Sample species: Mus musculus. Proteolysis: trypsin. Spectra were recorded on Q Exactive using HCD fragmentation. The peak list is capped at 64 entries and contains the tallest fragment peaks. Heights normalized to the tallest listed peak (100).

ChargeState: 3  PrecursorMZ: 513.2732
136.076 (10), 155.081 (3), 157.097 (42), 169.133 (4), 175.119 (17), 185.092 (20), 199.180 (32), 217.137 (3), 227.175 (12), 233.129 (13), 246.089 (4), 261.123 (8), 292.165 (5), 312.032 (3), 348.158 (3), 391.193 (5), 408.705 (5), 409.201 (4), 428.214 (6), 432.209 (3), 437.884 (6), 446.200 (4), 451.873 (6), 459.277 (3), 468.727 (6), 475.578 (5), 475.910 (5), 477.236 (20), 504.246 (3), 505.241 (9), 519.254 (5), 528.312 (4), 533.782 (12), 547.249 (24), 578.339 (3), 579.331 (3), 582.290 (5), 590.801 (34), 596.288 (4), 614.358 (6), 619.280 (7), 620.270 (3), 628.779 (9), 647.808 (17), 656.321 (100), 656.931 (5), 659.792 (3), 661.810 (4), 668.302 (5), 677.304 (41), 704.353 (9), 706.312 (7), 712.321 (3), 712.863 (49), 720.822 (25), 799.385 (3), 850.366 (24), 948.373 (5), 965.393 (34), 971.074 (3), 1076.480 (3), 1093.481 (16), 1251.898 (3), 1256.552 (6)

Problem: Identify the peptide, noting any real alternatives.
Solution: ILMNLHNNEAGRR, probability 0.99

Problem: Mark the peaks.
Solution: y1 175.119; a2 199.180; b2 227.175; internal MN 246.089; y7++ 408.705; y11+++ 437.884; y4 459.277; y8-NH3++ 468.727; y12+++ 475.578; y12+++ 13C 475.910; y8++ 477.236; y9++ 533.782; y10-NH3++ 582.290; y10++ 590.801; y11-NH3++ 647.808; y11++ 656.321; y12-NH3++ 704.353; y12++ 712.863; y7-NH3 799.385